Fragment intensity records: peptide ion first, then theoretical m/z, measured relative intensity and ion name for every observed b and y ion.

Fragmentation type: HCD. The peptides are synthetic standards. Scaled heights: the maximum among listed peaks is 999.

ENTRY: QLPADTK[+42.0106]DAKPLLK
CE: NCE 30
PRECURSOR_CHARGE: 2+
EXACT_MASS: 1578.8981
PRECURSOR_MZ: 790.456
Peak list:
Masse 669.885 Int. 999 = y12^2+
Masse 1338.763 Int. 330 = y12
Masse 470.334 Int. 180 = y4
Masse 242.150 Int. 100 = b2
Masse 1170.673 Int. 80 = y10
Masse 147.113 Int. 70 = y1
Masse 585.840 Int. 70 = y10^2+
Masse 669.466 Int. 70 = y6
Masse 784.493 Int. 70 = y7
Masse 1055.646 Int. 70 = y9
Masse 260.197 Int. 50 = y2
Masse 954.598 Int. 50 = y8
Masse 1241.710 Int. 50 = y11
Masse 528.327 Int. 40 = y9^2+
Masse 621.359 Int. 40 = y11^2+
Masse 598.429 Int. 30 = y5
Masse 726.427 Int. 30 = y13^2+
Masse 1320.716 Int. 20 = b12

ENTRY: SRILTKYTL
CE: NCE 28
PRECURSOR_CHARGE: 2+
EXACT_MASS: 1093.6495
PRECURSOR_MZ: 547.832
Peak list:
Masse 482.285 Int. 999 = b8^2+
Masse 699.451 Int. 969 = b6
Masse 233.150 Int. 729 = y2
Masse 862.515 Int. 699 = b7
Masse 431.761 Int. 579 = b7^2+
Masse 571.356 Int. 320 = b5
Masse 470.309 Int. 230 = b4
Masse 396.213 Int. 120 = y3
Masse 524.308 Int. 90 = y4
Masse 244.140 Int. 80 = b2
Masse 625.356 Int. 70 = y5
Masse 132.102 Int. 60 = y1
Masse 851.524 Int. 50 = y7
Masse 350.229 Int. 40 = b6^2+
Masse 357.224 Int. 40 = b3
Masse 738.440 Int. 30 = y6
Masse 963.562 Int. 20 = b8
Masse 504.316 Int. 10 = y8^2+

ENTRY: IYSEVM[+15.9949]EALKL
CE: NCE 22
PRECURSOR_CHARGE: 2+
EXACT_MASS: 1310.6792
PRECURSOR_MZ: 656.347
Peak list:
Masse 1035.539 Int. 999 = y9
Masse 277.155 Int. 460 = b2
Masse 1052.497 Int. 263 = b9
Masse 260.197 Int. 237 = y2
Masse 590.800 Int. 158 = b10^2+
Masse 599.805 Int. 118 = y10^2+
Masse 1198.602 Int. 118 = y10
Masse 819.464 Int. 92 = y7
Masse 939.413 Int. 92 = b8
Masse 948.507 Int. 92 = y8
Masse 720.396 Int. 79 = y6
Masse 364.187 Int. 66 = b3
Masse 373.281 Int. 53 = y3
Masse 518.273 Int. 53 = y9^2+
Masse 573.361 Int. 39 = y5
Masse 444.318 Int. 26 = y4
Masse 493.229 Int. 26 = b4
Masse 592.298 Int. 26 = b5
Masse 868.376 Int. 26 = b7
Masse 739.333 Int. 13 = b6
Masse 1180.592 Int. 13 = b10

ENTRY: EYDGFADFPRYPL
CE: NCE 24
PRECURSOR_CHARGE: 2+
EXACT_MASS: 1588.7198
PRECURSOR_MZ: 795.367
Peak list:
Masse 645.372 Int. 999 = y5
Masse 978.504 Int. 819 = y8
Masse 907.467 Int. 529 = y7
Masse 792.440 Int. 470 = y6
Masse 229.155 Int. 430 = y2
Masse 1297.621 Int. 250 = y11
Masse 1182.594 Int. 190 = y10
Masse 1361.580 Int. 180 = b11
Masse 612.230 Int. 140 = b5
Masse 1125.573 Int. 120 = y9
Masse 293.113 Int. 110 = b2
Masse 945.362 Int. 110 = b8
Masse 798.294 Int. 100 = b7
Masse 548.319 Int. 90 = y4
Masse 1198.516 Int. 80 = b10
Masse 683.267 Int. 70 = b6
Masse 392.218 Int. 60 = y3
Masse 408.140 Int. 60 = b3
Masse 465.162 Int. 60 = b4
Masse 563.290 Int. 30 = y9^2+
Masse 649.314 Int. 30 = y11^2+
Masse 681.293 Int. 30 = b11^2+
Masse 729.820 Int. 30 = b12^2+
Masse 730.846 Int. 30 = y12^2+
Masse 591.801 Int. 10 = y10^2+

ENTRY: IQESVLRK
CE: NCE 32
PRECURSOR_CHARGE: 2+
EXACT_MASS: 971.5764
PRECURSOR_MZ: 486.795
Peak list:
Masse 731.441 Int. 999 = y6
Masse 242.150 Int. 340 = b2
Masse 602.398 Int. 320 = y5
Masse 430.253 Int. 220 = y7^2+
Masse 859.500 Int. 210 = y7
Masse 416.298 Int. 80 = y3
Masse 515.366 Int. 60 = y4
Masse 371.193 Int. 50 = b3
Masse 303.214 Int. 40 = y2
Masse 147.113 Int. 20 = y1
Masse 301.703 Int. 20 = y5^2+
Masse 826.478 Int. 20 = b7
Masse 366.224 Int. 10 = y6^2+

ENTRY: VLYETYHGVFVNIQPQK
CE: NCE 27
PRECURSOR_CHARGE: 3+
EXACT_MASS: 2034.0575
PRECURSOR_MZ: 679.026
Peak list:
Masse 911.960 Int. 999 = y15^2+
Masse 213.160 Int. 250 = b2
Masse 372.224 Int. 180 = y3
Masse 968.502 Int. 160 = y16^2+
Masse 830.428 Int. 130 = y14^2+
Masse 727.410 Int. 90 = y6
Masse 765.907 Int. 70 = y13^2+
Masse 973.547 Int. 70 = y8
Masse 1129.636 Int. 60 = y10
Masse 826.478 Int. 40 = y7
Masse 500.283 Int. 30 = y4
Masse 633.851 Int. 30 = y11^2+
Masse 1209.594 Int. 30 = b10
Masse 376.223 Int. 20 = b3
Masse 565.322 Int. 20 = y10^2+
Masse 613.367 Int. 20 = y5
Masse 715.383 Int. 20 = y12^2+
Masse 1062.526 Int. 20 = b9
Masse 1266.695 Int. 20 = y11
Masse 147.113 Int. 10 = y1
Masse 605.301 Int. 10 = b10^2+
Masse 711.856 Int. 10 = b12^2+
Masse 963.457 Int. 10 = b8

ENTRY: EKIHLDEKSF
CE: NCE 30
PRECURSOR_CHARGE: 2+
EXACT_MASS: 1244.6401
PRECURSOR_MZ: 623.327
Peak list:
Masse 253.118 Int. 999 = y2
Masse 540.788 Int. 874 = b9^2+
Masse 875.426 Int. 874 = y7
Masse 497.272 Int. 590 = b8^2+
Masse 371.229 Int. 511 = b3
Masse 508.288 Int. 477 = b4
Masse 988.510 Int. 477 = y8
Masse 738.367 Int. 465 = y6
Masse 258.145 Int. 386 = b2
Masse 558.806 Int. 386 = y9^2+
Masse 166.086 Int. 375 = y1
Masse 736.399 Int. 329 = b6
Masse 625.283 Int. 318 = y5
Masse 510.256 Int. 307 = y4
Masse 993.536 Int. 284 = b8
Masse 865.441 Int. 272 = b7
Masse 438.217 Int. 193 = y7^2+
Masse 381.213 Int. 148 = y3

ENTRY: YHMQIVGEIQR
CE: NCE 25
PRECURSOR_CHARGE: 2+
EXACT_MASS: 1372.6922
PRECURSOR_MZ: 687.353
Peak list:
Masse 1073.577 Int. 999 = y9
Masse 301.130 Int. 969 = b2
Masse 605.822 Int. 470 = y10^2+
Masse 942.537 Int. 410 = y8
Masse 701.394 Int. 390 = y6
Masse 432.170 Int. 330 = b3
Masse 602.326 Int. 320 = y5
Masse 814.478 Int. 200 = y7
Masse 560.229 Int. 180 = b4
Masse 673.313 Int. 180 = b5
Masse 772.381 Int. 150 = b6
Masse 416.262 Int. 60 = y3
Masse 175.119 Int. 50 = y1
Masse 958.445 Int. 40 = b8
Masse 303.178 Int. 30 = y2
Masse 545.304 Int. 30 = y4
Masse 1199.588 Int. 30 = b10
Masse 537.292 Int. 20 = y9^2+
Masse 829.403 Int. 20 = b7
Masse 1071.529 Int. 20 = b9

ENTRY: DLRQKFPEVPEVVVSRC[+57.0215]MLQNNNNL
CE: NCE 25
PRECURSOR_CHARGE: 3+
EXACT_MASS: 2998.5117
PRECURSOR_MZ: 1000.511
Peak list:
Masse 557.306 Int. 999 = b9^2+
Masse 769.422 Int. 999 = b13^2+
Masse 1142.601 Int. 999 = b19^2+
Masse 1206.630 Int. 999 = b20^2+
Masse 1086.059 Int. 833 = b18^2+
Masse 1113.605 Int. 833 = b9
Masse 719.888 Int. 666 = b12^2+
Masse 818.956 Int. 666 = b14^2+
Masse 940.523 Int. 666 = b16^2+
Masse 246.145 Int. 500 = y2
Masse 588.274 Int. 500 = y5
Masse 229.118 Int. 333 = b2
Masse 360.188 Int. 333 = y3
Masse 670.354 Int. 333 = b11^2+
Masse 716.332 Int. 333 = y6
Masse 788.441 Int. 333 = b6
Masse 829.416 Int. 333 = y7
Masse 1263.651 Int. 333 = b21^2+
Masse 474.231 Int. 166 = y4
Masse 993.498 Int. 166 = y17^2+

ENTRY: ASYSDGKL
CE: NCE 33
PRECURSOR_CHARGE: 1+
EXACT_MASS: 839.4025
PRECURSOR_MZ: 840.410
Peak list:
Masse 317.218 Int. 999 = y3
Masse 519.277 Int. 769 = y5
Masse 432.245 Int. 599 = y4
Masse 260.197 Int. 509 = y2
Masse 682.341 Int. 400 = y6
Masse 524.199 Int. 230 = b5
Masse 409.172 Int. 210 = b4
Masse 709.315 Int. 210 = b7
Masse 769.373 Int. 200 = y7
Masse 581.220 Int. 140 = b6
Masse 322.140 Int. 120 = b3
Masse 159.076 Int. 110 = b2

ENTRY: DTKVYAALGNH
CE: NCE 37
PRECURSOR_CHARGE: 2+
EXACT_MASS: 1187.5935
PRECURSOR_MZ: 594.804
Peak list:
Masse 156.077 Int. 999 = y1
Masse 327.141 Int. 460 = y3
Masse 745.363 Int. 410 = y7
Masse 444.245 Int. 390 = b4
Masse 440.225 Int. 320 = y4
Masse 511.262 Int. 300 = y5
Masse 270.120 Int. 260 = y2
Masse 582.299 Int. 250 = y6
Masse 844.431 Int. 180 = y8
Masse 345.177 Int. 150 = b3
Masse 217.082 Int. 70 = b2
Masse 486.767 Int. 50 = y9^2+
Masse 537.291 Int. 50 = y10^2+
Masse 607.309 Int. 30 = b5
Masse 678.346 Int. 20 = b6
Masse 749.383 Int. 20 = b7
Masse 972.526 Int. 20 = y9

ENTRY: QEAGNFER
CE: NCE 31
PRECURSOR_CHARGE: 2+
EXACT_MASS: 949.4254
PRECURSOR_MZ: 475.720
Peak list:
Masse 693.331 Int. 999 = y6
Masse 622.294 Int. 619 = y5
Masse 175.119 Int. 260 = y1
Masse 451.230 Int. 230 = y3
Masse 565.273 Int. 190 = y4
Masse 304.162 Int. 140 = y2
Masse 822.374 Int. 140 = y7
Masse 258.108 Int. 50 = b2

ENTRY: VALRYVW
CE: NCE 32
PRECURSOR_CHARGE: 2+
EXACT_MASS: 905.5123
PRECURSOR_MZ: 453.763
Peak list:
Masse 807.451 Int. 999 = y6
Masse 736.414 Int. 889 = y5
Masse 603.361 Int. 410 = b5
Masse 702.430 Int. 360 = b6
Masse 205.097 Int. 260 = y1
Masse 440.298 Int. 230 = b4
Masse 171.113 Int. 210 = b2
Masse 623.330 Int. 120 = y4
Masse 304.166 Int. 40 = y2

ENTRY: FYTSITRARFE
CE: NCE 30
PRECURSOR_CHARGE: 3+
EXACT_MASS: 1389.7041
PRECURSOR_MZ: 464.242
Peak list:
Masse 540.793 Int. 999 = y9^2+
Masse 622.325 Int. 519 = y10^2+
Masse 490.270 Int. 110 = y8^2+
Masse 311.139 Int. 30 = b2
Masse 148.060 Int. 20 = y1
Masse 446.754 Int. 20 = y7^2+